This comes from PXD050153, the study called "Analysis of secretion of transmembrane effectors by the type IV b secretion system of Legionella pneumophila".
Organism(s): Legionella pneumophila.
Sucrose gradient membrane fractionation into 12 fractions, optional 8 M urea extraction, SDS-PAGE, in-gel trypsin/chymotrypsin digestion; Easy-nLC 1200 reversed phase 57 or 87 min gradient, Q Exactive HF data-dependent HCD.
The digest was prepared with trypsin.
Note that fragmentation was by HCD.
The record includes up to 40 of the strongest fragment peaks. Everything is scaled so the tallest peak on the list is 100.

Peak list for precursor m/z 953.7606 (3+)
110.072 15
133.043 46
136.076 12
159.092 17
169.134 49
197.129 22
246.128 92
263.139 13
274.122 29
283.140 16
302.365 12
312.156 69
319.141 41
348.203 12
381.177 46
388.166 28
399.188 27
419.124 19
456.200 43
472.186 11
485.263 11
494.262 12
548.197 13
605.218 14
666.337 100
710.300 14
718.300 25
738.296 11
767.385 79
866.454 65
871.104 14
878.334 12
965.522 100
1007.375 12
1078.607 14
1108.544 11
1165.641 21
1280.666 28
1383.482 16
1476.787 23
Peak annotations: 666.337 y5; 965.522 y8; 246.128 a2; 767.385 y6; 312.156 internal-PVD; 866.454 y7; 169.134 internal-PV-CO; 133.043 a1; 456.200 y3; 319.141 y2; 274.122 b2; 1280.666 y11; 388.166 b3; 399.188 internal-PVDS; 718.300 b6; 1476.787 y13; 197.129 internal-PV; 1165.641 y10; 419.124 internal-C(+57.02)EE; 1383.482 b11; 110.072 imm. H; 1078.607 y9; 605.218 b5; 548.197 b4; 878.334 b7; 348.203 internal-PIH; 1007.375 b8; 136.076 imm. Y; 485.263 internal-PIHH; 472.186 internal-C(+57.02)PVD
ID: C(+57.02)INC(+57.02)GLC(+57.02)EESC(+57.02)PVDSIVVTPIHHY (near certain)
Mods: carbamidomethylation on C1, carbamidomethylation on C4, carbamidomethylation on C7 and carbamidomethylation on C11 | Formula: C120H187N33O40S4 | Precursor error: +3.6 ppm | Matched intensity: 86% | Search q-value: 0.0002 | Measured neutral mass: 2858.260 Da | Specificity: one end was not made by the enzyme | Order not shown by the fragments: C1-I2, E9-C11, P12-V13, P20-I21, H23-Y24